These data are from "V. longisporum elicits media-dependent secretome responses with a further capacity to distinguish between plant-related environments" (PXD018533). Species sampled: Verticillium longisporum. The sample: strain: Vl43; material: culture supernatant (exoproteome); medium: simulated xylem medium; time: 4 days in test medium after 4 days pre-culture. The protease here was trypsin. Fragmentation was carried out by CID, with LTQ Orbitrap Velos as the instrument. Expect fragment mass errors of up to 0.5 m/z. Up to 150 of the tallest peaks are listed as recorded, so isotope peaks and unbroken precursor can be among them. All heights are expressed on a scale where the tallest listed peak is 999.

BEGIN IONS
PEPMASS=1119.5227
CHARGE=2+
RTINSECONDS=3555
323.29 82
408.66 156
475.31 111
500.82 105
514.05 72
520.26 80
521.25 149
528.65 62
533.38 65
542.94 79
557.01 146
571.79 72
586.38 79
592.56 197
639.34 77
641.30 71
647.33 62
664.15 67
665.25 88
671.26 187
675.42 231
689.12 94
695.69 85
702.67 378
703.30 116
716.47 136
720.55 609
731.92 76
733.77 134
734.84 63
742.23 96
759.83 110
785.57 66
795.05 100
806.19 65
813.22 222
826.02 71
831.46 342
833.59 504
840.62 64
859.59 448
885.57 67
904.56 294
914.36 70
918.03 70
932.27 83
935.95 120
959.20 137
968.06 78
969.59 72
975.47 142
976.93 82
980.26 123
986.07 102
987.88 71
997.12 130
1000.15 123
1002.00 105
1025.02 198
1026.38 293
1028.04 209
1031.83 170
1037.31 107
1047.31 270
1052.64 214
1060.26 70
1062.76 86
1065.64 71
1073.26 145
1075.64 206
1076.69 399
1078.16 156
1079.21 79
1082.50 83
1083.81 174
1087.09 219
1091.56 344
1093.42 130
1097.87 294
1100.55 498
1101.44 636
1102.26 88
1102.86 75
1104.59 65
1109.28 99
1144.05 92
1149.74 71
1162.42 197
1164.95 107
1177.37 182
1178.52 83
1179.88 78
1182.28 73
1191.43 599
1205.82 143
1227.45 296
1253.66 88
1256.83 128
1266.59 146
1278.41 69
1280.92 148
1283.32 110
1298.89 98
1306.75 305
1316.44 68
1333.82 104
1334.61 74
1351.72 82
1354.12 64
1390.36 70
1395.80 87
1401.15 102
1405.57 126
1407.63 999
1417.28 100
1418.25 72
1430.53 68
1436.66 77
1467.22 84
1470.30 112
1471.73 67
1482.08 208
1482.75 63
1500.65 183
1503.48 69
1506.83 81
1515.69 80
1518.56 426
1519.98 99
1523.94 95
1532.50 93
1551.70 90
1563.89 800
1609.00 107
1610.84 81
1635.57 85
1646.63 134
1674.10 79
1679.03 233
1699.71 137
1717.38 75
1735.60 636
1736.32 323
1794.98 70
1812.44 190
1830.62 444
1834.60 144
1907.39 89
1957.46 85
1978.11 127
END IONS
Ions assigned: 521.25 [y4], 592.56 [y5], 720.55 [y6], 833.59 [y7], 904.56 [y8], 975.47 [y9], 1076.69 [y10], 1191.43 [y11], 1306.75 [y12], 1407.63 [y13], 1506.83 [y14], 1563.89 [y15], 1679.03 [y16], 1735.60 [y17], 918.03 [y18 2+], 675.42 [b7], 831.46 [b9], 932.27 [b10], 1047.31 [b11], 1162.42 [b12], 1405.57 [b15], 1518.56 [b16], 1646.63 [b17], 1978.11 [b20], 914.36 [b10-H2O], 1316.44 [b14-H2O], 1500.65 [b16-H2O], 1699.71 [b18-H2O], 475.31 [a5], 647.33 [a7]
Putative peptide: AN[+0.9840]GC[+57.0215]VGDGVTDDTAAIQALFNK
Estimated probability: 0.98
Mods: deamidation on N2 and carbamidomethylation on C4 | Molecular formula: C93H148N26O36S | Monoisotopic mass: 2237.0270 Da | Backbone bonds with an ion: 16 of 21